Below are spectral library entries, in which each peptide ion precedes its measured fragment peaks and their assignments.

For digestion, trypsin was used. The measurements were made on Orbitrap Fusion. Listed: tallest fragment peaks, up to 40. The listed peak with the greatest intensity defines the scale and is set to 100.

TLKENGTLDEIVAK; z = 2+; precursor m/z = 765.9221
129.10 <71> y1-18
130.09 <6> y1-17
147.11 <14> y1
173.45 <12>
187.14 <32> a2
215.14 <8> b2
218.15 <29> y2
317.22 <17> y3
343.23 <8> b3
430.30 <8> y4
454.27 <5> b4-18
472.28 <23> b4
551.27 <9> b10^2+
559.34 <13> y5
586.32 <10> b5
649.85 <5> y12-18^2+
650.34 <10> y12-17^2+
658.86 <100> y12^2+
674.37 <7> y6
713.35 <6>
715.39 <6> y13^2+
715.90 <8> y13^2+ isotope
743.91 <6>
748.41 <6>
756.91 <17> parent-18^2+
757.41 <37> parent-17^2+
787.45 <7> y7
854.40 <5>
888.49 <8> y8
945.52 <23> y9
972.49 <8> b9
1000.49 <7>
1059.56 <39> y10
1099.56 <5>
1101.54 <9> b10
1170.59 <14> y11-18
1188.61 <53> y11
1214.62 <10> b11
1313.69 <8> b12
1316.70 <16> y12
Reliability: confident

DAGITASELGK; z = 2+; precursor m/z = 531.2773
129.10 <1> y1-18
141.07 <3>
143.12 <14> int GI-28
159.08 <28> a2
171.08 <1>
171.11 <3> int GI
187.07 <24> b2
199.07 <3> int SE-18
204.13 <7> y2
215.14 <2> int IT
217.08 <1> int SE
226.08 <2> b3-18
244.09 <54> b3
254.15 <1> int GIT-18
272.16 <2> int GIT
311.17 <3>
317.22 <10> y3
329.18 <19> a4
353.19 <2> y7^2+
357.18 <7> b4
371.15 <2>
389.17 <3> int TASE
398.17 <1>
429.24 <4>
440.21 <2> b5-18
446.26 <4> y4
458.22 <3> b5
474.26 <2>
478.76 <2>
484.24 <3>
502.25 <3>
522.27 <3> parent-18^2+
533.29 <12> y5
541.26 <2>
559.27 <2>
604.33 <20> y6
687.36 <3> y7-18
705.38 <100> y7
818.46 <7> y8
875.48 <25> y9
Reliability: confident

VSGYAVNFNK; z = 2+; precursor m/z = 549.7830
110.07 <10>
120.08 <20> imm F
129.10 <56> y1-18
130.09 <11> y1-17
136.07 <60> imm Y
147.11 <21> y1
159.11 <33> a2
173.45 <53>
175.12 <11>
185.16 <10>
187.11 <19> b2
193.10 <10>
199.18 <16>
201.12 <9>
213.16 <10>
221.09 <10>
226.12 <21> b3-18
304.91 <77>
306.85 <25>
322.92 <9>
362.91 <19>
379.20 <12>
414.81 <22>
432.82 <53>
450.23 <10>
472.82 <100>
479.23 <12>
490.83 <59>
522.26 <20> y4
530.82 <9>
621.33 <25> y5
651.35 <16>
692.37 <58> y6
764.44 <12>
771.50 <16>
806.45 <26>
855.43 <21> y7
873.45 <18>
912.45 <62> y8
999.49 <50> y9
Reliability: confident